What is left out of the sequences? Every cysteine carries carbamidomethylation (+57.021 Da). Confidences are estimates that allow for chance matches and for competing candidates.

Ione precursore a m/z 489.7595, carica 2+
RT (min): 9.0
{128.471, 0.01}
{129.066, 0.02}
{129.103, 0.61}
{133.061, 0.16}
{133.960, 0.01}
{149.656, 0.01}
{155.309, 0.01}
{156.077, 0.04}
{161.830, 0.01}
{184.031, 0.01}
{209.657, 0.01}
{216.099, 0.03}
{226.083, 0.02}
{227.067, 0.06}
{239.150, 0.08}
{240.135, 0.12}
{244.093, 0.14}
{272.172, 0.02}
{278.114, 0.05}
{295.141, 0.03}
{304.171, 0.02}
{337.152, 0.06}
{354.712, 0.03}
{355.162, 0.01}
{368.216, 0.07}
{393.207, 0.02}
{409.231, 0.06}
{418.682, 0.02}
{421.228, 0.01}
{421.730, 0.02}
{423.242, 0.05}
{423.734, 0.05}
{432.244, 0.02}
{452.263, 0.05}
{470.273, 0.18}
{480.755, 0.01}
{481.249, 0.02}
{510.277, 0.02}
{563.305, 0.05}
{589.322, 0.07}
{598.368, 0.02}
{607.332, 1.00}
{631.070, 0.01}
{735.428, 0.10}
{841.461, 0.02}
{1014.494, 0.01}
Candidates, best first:
#1 DQKPTPRH 99%
Mods: none | Molecular formula: C41H67N15O13 | Theoretical neutral mass: 977.5043 Da | Precursor mass error: +0.2 ppm | Explained intensity: 54% | Bonds covered: 6 of 7 | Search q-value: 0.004 | Protein: Longitudinals lacking protein, isoforms F/I/K/T-like isoform X4 (LOC113498135, A0A7E5VZX1) | Location: 252-259 | Observed mass: 977.504 Da | Stretches of unproven order: P6-R7
Labelled peaks:
  156.077 y1+
  216.099 a2+
  226.083 b2-H2O+
  227.067 b2-NH3+
  244.093 b2+
  304.171 y5++
  355.162 b3-NH3+
  368.216 y6++
  409.231 y3+
  423.242 y7-H2O++
  423.734 y7-NH3++
  432.244 y7++
  452.263 PTPR internal
  480.755 prec-H2O++
  481.249 prec-NH3++
  510.277 y4+
  589.322 y5-H2O+
  607.332 y5+
  735.428 y6+

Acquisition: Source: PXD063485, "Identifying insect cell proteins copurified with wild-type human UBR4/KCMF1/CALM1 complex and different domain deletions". Sample: Trichoplusia ni. Protease: Asp-N. Setup: Orbitrap Exploris 480, HCD.